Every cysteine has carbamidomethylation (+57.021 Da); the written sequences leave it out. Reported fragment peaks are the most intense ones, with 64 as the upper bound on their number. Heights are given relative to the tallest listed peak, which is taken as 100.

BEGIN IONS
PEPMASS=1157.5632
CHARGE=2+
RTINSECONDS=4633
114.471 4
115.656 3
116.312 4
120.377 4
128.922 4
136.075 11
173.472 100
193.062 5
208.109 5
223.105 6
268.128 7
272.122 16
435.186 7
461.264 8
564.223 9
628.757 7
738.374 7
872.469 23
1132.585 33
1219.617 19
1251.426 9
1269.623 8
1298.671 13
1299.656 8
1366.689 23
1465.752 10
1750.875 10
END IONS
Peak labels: y(10) 1132.585; y(12) 1366.689; y(8) 872.469; y(11) 1219.617; b(3) 272.122; imm(Y) 136.075; y(16) 1750.875; y(13) 1465.752; b(5) 564.223; y(4) 461.264; b(4) 435.186
Assignment: EAAYEPSTVFSPYPNSLQSVK
P(correct): 0.90
Modifications: none
Molecular formula: C105H156N24O35
Theoretical neutral mass: 2313.1165 Da
Explained intensity: 47%
Backbone bonds with an ion: 9 of 20
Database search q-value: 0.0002
Protein match: Synaptopodin-2 (H4Q32_005278, A0ABQ8N0C9)
Protein's organism: Labeo rohita
Precursor neutral mass: 2313.112 Da

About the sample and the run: The biological source of the sample is Labeo rohita. Peptides were produced with trypsin as the protease. These are HCD spectra acquired on Orbitrap Fusion.